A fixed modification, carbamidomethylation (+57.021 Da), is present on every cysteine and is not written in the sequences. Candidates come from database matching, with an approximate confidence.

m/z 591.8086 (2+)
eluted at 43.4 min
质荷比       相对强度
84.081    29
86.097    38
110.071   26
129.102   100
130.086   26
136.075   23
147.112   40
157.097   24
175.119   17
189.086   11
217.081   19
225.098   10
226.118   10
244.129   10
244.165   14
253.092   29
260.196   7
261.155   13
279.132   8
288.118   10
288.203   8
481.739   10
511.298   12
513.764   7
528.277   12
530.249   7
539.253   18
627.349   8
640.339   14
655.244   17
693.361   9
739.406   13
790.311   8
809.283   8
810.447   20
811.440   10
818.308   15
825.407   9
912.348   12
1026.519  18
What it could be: {"GVSQ[+0.9840]AVEHINK": "very high"}
Calculated mass: 1181.6041 Da; Error: -1.2 ppm; Intensity explained: 63%; Backbone bonds with an ion: 8 of 10; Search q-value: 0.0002
Ion assignments:
  84.08 imm. K-NH3
  86.10 imm. L/I
  110.07 imm. H
  129.10 a2
  130.09 y1-NH3
  147.11 y1
  157.10 b2
  189.09 SQ[+0.9840]-CO internal
  217.08 SQ[+0.9840] internal
  226.12 b3-H2O
  244.13 b3
  261.16 y2
  288.12 SQ[+0.9840]A internal
  511.30 y4
  513.76 y9++
  640.34 y5
  739.41 y6
  810.45 y7
  1026.52 y9

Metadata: The sample was taken from Mus musculus. The proteins were cleaved with trypsin. The instrument in this experiment was Q Exactive Plus; ions were fragmented by HCD.